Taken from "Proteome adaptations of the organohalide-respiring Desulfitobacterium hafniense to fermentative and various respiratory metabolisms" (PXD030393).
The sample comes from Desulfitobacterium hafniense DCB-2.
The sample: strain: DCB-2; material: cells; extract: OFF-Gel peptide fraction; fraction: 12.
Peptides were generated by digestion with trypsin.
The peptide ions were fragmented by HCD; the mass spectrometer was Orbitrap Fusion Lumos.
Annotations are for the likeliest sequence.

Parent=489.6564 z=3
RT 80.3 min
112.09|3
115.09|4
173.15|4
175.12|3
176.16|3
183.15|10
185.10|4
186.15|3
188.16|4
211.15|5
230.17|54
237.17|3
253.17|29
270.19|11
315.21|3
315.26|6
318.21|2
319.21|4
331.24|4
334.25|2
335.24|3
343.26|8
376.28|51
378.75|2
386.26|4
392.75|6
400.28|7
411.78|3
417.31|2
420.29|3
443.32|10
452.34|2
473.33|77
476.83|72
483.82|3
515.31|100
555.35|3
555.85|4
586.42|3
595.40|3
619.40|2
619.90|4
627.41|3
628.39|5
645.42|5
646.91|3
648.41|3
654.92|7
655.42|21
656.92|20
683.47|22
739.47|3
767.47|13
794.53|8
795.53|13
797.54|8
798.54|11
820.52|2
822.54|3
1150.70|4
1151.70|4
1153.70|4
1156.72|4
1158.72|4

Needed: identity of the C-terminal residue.
K = lysine.

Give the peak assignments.
112.09 = R-NH3 immonium | 183.15 = int. PI-CO | 211.15 = int. PI | 230.17 = cleaved tag | 237.17 = y2^2 | 270.19 = int. IR | 315.26 = a1 | 343.26 = b1 | 376.28 = y1 | 392.75 = b5^2 | 400.28 = b2 | 411.78 = y5-NH3^2 | 420.29 = y5^2 | 473.33 = y2 | 476.83 = y6^2 | 515.31 = b3 | 586.42 = y3 | 628.39 = b4 | 683.47 = y4 | 767.47 = b5-NH3 | 822.54 = y5-NH3

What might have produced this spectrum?
1. [TMT6plex]-LGDIRPIPK[TMT6plex] (prob. 0.99)

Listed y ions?
y1, y2, y3, y4, y5 and y6.